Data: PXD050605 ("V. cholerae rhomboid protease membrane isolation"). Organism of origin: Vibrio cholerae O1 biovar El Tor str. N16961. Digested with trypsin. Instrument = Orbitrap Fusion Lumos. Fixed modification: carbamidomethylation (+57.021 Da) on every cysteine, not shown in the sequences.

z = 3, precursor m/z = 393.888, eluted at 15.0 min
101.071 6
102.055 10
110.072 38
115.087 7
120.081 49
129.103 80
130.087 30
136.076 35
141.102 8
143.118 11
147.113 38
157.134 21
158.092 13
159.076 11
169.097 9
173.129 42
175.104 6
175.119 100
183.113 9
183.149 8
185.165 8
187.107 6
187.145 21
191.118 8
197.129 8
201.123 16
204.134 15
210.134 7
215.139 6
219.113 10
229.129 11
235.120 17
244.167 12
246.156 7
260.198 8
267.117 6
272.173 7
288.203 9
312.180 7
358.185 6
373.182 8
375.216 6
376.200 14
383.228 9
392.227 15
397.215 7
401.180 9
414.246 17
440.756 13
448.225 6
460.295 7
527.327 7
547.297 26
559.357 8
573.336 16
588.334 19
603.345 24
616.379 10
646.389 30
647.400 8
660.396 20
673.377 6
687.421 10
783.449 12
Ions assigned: {"Imm-H": 110.072, "y1-NH3": 158.092, "y1": 175.119, "a2": 201.123, "y2-NH3": 229.129, "y2": 246.156, "y7-H2O^2+": 383.228, "y7^2+": 392.227, "y8^2+": 440.756, "y4": 460.295, "y5": 559.357, "y6": 646.389, "y7": 783.449}
Candidates, best first:
1. LDAPHSVITAR (confidence 0.99)
Modified residues: none | Molecular formula: C51H86N16O16 | Intensity explained: 27% | Bonds covered: 7 of 10 | From protein: Iron-containing alcohol dehydrogenase (VC_1147, Q9KSV9) | Protein's organism: Vibrio cholerae | Observed mass: 1178.642 Da | Order not fixed by the main ion series: L1-A3, I8-T9